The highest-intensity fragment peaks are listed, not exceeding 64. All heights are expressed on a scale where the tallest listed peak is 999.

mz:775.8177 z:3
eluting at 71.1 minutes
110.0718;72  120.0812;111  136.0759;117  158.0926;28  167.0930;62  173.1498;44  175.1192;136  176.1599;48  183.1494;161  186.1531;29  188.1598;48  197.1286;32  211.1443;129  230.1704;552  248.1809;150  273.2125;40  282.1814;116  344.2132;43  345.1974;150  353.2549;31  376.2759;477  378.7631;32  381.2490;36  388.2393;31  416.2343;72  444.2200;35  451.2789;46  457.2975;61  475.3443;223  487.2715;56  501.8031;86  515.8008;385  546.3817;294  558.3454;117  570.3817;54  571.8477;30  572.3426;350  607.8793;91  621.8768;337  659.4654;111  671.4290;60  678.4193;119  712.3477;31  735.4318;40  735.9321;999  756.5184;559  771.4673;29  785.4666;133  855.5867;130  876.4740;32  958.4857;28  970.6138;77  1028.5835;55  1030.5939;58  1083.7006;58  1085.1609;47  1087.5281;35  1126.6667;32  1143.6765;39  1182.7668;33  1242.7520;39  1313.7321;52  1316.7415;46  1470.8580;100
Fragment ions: y1 376.2759 | y2 475.3443 | y3 546.3817 | y4 659.4654 | y5 756.5184 | y5^2 378.7631 | y6 855.5867 | y7 970.6138 | y8 1083.7006 | y9 1182.7668 | b1 345.1974 | b2 416.2343 | b3 487.2715 | b5^2 451.2789 | b6 1030.5939 | b6^2 515.8008 | b7 1143.6765 | b7^2 572.3426 | b8 1242.7520 | b8^2 621.8768 | b9^2 678.4193 | b10 1470.8580 | b10^2 735.9321 | b11^2 785.4666 | a2 388.2393 | PL-28 internal 183.1494 | VP internal 197.1286 | PL internal 211.1443 | PLA internal 282.1814 | VPLA internal 381.2490 | intact tag 230.1704
Top candidate: (tmt)-DAAGK(tmt)EIVIDVPLAVK(tmt) - 99%
Precursor mass error: +1.1 ppm; Explained intensity: 76%; Organism: Synechococcus sp.; Residues the ladder does not order: G4-K5

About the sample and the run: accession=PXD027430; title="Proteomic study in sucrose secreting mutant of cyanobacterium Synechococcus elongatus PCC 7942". Sample organism: Synechococcus elongatus PCC 7942 = FACHB-805. Experimental condition: strain: PCC 7942. Digested with trypsin. The mass spectrometer used for acquisition was Q Exactive HF.